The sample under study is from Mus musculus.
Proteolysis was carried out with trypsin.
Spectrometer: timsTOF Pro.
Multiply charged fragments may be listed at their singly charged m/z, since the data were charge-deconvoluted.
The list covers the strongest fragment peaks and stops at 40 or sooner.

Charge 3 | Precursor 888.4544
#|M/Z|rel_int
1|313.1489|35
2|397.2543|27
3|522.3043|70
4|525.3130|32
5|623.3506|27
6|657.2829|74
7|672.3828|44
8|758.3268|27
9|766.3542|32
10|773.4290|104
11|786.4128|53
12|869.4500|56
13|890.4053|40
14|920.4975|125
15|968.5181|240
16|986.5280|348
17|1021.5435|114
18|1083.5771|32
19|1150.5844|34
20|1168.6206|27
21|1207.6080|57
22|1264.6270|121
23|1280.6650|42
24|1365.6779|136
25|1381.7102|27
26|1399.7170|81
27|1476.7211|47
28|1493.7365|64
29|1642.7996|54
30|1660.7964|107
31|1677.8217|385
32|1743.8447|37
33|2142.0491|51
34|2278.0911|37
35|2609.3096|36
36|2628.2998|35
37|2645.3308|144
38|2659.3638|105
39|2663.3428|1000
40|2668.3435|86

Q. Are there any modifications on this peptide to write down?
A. None to report.

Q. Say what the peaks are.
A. 397.2543: y3+ | 525.3130: y4+ | 672.3828: y5+ | 773.4290: y6+ | 920.4975: y7+ | 1021.5435: y8+ | 1150.5844: y9+ | 1207.6080: y10+ | 1264.6270: y11+ | 1365.6779: y12+ | 1493.7365: y13+ | 1677.8217: y15+ | 2142.0491: y19+ | 522.3043: b5+ | 623.3506: b6+ | 786.4128: b7+ | 986.5280: b9+ | 1083.5771: b10+ | 1399.7170: b13+ | 1642.7996: b16+ | 1743.8447: b17+ | 1476.7211: y13-NH3+ | 1660.7964: y15-NH3+ | 869.4500: b8-H2O+ | 968.5181: b9-H2O+ | 1280.6650: b12-H2O+ | 1381.7102: b13-H2O+ | 2663.3428: parent+ | 313.1489: int PSQ

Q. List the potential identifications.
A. GTLLHTYTVPSQTGGETFTFQIHK, probability 0.99